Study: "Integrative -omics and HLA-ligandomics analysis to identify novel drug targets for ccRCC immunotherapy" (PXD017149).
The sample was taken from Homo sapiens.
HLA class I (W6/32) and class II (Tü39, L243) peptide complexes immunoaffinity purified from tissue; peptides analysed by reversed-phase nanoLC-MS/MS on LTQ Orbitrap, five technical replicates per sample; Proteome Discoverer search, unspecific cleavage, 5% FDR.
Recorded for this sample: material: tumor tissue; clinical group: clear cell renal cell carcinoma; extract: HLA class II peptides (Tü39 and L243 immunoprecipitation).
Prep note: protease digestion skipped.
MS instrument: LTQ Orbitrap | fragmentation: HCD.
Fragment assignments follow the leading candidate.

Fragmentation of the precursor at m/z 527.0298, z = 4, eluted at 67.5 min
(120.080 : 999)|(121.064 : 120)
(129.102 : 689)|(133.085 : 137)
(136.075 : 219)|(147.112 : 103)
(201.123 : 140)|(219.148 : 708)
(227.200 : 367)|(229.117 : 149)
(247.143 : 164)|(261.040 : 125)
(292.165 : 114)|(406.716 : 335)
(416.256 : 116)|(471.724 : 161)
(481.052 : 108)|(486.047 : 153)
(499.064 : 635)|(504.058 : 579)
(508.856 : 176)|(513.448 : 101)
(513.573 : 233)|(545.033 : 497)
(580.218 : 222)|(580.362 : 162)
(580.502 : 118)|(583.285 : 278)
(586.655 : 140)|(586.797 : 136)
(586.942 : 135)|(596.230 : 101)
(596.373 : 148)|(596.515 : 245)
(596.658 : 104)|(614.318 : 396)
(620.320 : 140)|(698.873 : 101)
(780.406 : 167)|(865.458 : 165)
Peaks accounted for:
- 120.080: immonium F
- 219.148: a_2
- 129.102: y_1-H2O
- 406.716: y_6++
- 583.285: y_4
- 136.075: immonium Y
- 780.406: y_12++
- 865.458: y_14++
- 247.143: b_2
- 620.320: y_15+++
- 147.112: y_1
- 698.873: y_11++
Proposed peptides:
1. FVEGIYKVEIDTKSYWK (70%)
2. FVEGLYKVELDTKSYWK (20%)